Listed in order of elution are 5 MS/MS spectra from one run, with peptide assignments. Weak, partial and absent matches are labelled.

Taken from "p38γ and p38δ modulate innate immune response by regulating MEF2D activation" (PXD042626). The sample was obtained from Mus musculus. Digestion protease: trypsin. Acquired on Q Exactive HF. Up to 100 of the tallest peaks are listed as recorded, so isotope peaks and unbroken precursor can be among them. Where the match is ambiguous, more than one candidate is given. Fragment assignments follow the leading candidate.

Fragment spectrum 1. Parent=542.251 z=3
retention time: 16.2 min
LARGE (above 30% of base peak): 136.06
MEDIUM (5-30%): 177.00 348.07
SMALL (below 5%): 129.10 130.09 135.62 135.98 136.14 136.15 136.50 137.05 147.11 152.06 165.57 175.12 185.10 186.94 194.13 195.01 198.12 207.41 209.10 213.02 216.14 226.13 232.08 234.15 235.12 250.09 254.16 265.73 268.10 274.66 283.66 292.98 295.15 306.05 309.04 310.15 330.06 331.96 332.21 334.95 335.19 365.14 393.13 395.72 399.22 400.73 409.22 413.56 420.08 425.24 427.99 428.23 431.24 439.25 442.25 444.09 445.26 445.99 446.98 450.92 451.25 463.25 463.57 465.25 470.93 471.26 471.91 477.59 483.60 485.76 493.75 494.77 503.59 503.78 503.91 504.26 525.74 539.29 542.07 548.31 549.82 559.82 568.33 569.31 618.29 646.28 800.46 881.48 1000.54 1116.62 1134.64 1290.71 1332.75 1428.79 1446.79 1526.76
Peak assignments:
- 147.11: y1 +K
- 234.15: y2 +S
- 335.19: y3 +T
- 569.31: y5 +PH
- 881.48: y8 +PSK
- 1134.64: y10 +PR
- 129.10: y1-H2O
- 130.09: y1-NH3
- 216.14: y2-H2O
- 1116.62: y10-H2O
- 226.13: b2-H3PO4
- 393.13: b3-H3PO4
- 646.28: b5-H3PO4
Rank 1: S[+79.9663]RS[+79.9663]PRPSKPHTSK (55%)

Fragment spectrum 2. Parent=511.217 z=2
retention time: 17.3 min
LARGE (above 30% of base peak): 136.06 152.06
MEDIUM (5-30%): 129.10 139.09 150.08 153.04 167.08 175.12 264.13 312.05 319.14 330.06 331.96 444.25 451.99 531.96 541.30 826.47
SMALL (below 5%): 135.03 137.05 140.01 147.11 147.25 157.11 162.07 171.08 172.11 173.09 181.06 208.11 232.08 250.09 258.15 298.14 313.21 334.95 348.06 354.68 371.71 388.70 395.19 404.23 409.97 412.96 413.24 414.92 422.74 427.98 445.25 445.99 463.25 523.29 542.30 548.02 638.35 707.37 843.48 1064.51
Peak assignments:
- 147.11: y1 +K
- 444.25: y4 +PAE
- 541.30: y5 +P
- 638.35: y6 +P
- 129.10: y1-H2O
- 258.15: y2-H2O
- 523.29: y5-H2O
- 707.37: y7-H3PO4
- 542.30: y5 iso1
Rank 1: ESS[+79.9663]PPPAEK (75%); ES[+79.9663]SPPPAEK (10%)
Too few site-determining ions to place the modification firmly.

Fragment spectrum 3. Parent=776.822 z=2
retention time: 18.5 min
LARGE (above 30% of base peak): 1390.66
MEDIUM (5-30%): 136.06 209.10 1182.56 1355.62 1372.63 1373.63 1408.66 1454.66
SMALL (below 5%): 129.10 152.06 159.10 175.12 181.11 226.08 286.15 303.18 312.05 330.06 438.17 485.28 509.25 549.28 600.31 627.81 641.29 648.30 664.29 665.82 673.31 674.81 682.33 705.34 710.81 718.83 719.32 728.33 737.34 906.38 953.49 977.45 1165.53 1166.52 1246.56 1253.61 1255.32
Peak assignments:
- 175.12: y1 +R
- 303.18: y2 +Q
- 549.28: y4 +VM[+15.9949]
- 209.10: b2 +HA
- 438.17: b5 +GGD
- 286.15: y2-NH3
- 485.28: y4-CH4SO
- 600.31: y5-CH4SO
- 509.25: y8-H3PO4 2+
- 1246.56: y11-H3PO4
- 906.38: b9-H3PO4
- 181.11: a2
Rank 1: HAGGDS[+79.9663]QRDVM[+15.9949]QR (90%)

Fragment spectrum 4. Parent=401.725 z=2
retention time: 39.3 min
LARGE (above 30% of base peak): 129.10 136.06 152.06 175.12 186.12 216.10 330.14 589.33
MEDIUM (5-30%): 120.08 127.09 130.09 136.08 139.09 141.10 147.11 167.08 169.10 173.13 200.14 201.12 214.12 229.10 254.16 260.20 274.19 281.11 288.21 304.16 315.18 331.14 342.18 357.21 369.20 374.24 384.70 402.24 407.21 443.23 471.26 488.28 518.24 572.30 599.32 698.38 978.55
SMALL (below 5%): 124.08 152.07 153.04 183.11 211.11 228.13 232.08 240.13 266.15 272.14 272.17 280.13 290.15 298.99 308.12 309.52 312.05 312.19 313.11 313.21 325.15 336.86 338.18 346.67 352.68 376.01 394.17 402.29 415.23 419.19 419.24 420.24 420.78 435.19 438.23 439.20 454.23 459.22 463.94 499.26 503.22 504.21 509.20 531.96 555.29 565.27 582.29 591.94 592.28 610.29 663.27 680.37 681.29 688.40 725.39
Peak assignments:
- 147.11: y1 +K
- 260.20: y2 +L
- 374.24: y3 +N
- 488.28: y4 +N
- 589.33: y5 +T
- 688.40: y6 +V
- 214.12: b2 +NV
- 129.10: y1-H2O
- 130.09: y1-NH3
- 357.21: y3-NH3
- 471.26: y4-NH3
- 572.30: y5-NH3
- 186.12: a2
- 330.14: internal TNN
- 342.18: internal NNL
- 443.23: internal TNNL
Rank 1: NVTNNLK (98%)

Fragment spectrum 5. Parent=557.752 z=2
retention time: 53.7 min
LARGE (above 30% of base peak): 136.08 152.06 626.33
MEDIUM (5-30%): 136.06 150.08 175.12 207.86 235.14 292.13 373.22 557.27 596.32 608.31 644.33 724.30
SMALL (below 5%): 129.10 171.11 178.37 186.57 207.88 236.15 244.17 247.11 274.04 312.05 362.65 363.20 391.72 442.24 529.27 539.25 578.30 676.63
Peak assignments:
- 175.12: y1 +R
- 373.22: y3 +PT
- 724.30: y6 +PSS[+79.9663]
- 362.65: y6 2+
- 292.13: b3 +GAY
- 442.24: y4-H3PO4
- 529.27: y5-H3PO4
- 626.33: y6-H3PO4
- 363.20: y7-H3PO4 2+
- 136.08: Y immonium
Rank 1: GAYVPSS[+79.9663]PTR (70%); GAYVPS[+79.9663]SPTR (10%)
Too few site-determining ions to place the modification firmly.